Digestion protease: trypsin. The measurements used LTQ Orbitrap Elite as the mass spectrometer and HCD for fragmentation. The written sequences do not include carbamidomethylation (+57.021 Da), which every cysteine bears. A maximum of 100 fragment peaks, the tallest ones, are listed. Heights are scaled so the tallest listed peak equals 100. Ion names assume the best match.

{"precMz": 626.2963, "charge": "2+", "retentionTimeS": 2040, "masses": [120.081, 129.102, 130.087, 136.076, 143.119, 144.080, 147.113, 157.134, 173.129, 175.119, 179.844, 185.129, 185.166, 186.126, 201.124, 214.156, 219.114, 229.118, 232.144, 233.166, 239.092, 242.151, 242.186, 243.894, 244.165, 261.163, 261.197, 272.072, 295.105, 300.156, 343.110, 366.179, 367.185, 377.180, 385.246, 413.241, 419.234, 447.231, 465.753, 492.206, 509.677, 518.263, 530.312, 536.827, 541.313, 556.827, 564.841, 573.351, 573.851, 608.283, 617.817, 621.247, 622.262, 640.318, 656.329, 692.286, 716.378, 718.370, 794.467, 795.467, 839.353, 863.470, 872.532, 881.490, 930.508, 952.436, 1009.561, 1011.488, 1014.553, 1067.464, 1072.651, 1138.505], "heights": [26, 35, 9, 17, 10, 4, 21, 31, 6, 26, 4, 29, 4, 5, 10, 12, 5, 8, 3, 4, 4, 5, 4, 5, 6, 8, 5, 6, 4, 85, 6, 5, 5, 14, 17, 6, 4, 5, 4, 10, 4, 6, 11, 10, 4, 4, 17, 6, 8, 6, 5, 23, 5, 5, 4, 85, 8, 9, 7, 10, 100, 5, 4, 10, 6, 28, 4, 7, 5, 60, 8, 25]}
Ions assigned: [(175.119, "y1 +R"), (377.180, "y3 +SD"), (492.206, "y4 +D"), (621.247, "y5 +E"), (692.286, "y6 +A"), (839.353, "y7 +F"), (952.436, "y8 +L"), (1067.464, "y9 +D"), (1138.505, "y10 +A"), (185.129, "b2 +IA"), (300.156, "b3 +D"), (413.241, "b4 +L"), (157.134, "a2"), (385.246, "a4"), (201.124, "DL-CO internal"), (219.114, "FA internal"), (229.118, "DL internal"), (120.081, "imm. F")]
Plausible peptides:
- IADLFAEDSDR (0.99)
Modifications: none
Calculated mass: 1250.5779 Da
Error: +0.1 ppm
Bond coverage: 9 of 10
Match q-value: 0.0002
Neutral mass: 1250.578 Da
Residues the ladder does not order: S9-D10